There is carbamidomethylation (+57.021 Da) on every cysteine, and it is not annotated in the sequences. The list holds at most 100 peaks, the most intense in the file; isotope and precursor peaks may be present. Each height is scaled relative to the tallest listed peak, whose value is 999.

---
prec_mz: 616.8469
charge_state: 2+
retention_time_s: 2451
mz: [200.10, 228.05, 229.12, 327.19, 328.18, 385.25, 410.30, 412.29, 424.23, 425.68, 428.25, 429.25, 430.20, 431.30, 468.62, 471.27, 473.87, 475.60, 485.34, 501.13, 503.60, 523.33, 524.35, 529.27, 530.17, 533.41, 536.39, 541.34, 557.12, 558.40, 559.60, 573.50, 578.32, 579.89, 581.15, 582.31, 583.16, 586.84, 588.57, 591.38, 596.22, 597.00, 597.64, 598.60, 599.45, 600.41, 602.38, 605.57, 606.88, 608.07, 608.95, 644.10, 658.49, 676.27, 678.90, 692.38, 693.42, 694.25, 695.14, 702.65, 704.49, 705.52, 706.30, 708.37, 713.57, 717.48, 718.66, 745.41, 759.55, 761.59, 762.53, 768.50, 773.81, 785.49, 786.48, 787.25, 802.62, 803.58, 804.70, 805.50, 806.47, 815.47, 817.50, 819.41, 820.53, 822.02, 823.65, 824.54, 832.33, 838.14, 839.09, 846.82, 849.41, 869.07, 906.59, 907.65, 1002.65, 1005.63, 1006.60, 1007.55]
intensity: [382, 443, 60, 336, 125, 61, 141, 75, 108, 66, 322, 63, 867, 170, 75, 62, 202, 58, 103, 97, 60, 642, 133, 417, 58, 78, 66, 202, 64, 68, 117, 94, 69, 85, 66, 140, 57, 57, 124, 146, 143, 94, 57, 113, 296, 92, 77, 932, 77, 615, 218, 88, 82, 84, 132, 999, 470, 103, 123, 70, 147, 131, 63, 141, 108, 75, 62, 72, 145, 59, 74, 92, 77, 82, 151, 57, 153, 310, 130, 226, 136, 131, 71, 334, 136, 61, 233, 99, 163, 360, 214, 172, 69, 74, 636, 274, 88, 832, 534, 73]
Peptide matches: {"NIVTLYVPDAK": "99%"}
Calculated monoisotopic mass: 1231.6812 Da | Intensity explained: 52% | Bond coverage: 6 of 10 | Source protein: Small ribosomal subunit protein mS29 (Tb06.3A7.780, Q585C2) | Observed mass: 1231.679 Da | Order not fixed by the main ion series: N1-I2, P8-K11
Explained peaks:
y6: 692.38
y4: 430.20
y9: 1005.63
b5-H2O: 523.33
y8: 906.59
precursor-H2O^2: 608.07
y9 iso1: 1006.60
y6 iso1: 693.42
b2: 228.05
y5: 529.27
a2: 200.10
b3: 327.19
b4: 428.25
b7: 803.58
y8 iso1: 907.65
y7: 805.50
b5: 541.34
y4 iso1: 431.30
b7-NH3: 786.48
b6: 704.49
b4-H2O: 410.30
y7 iso1: 806.47
b7 iso1: 804.70
b7-H2O: 785.49
y4-H2O: 412.29
b4 iso1: 429.25
y5 iso1: 530.17

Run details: The sample comes from Trypanosoma brucei brucei TREU927. Sample details: strain: TREU927; material: affinity-purified mitoribosomal small subunit assembly intermediate. Proteolysis was carried out with trypsin. Mass spectrometer: LTQ Orbitrap Elite. Fragment m/z values are accurate only to about 0.5.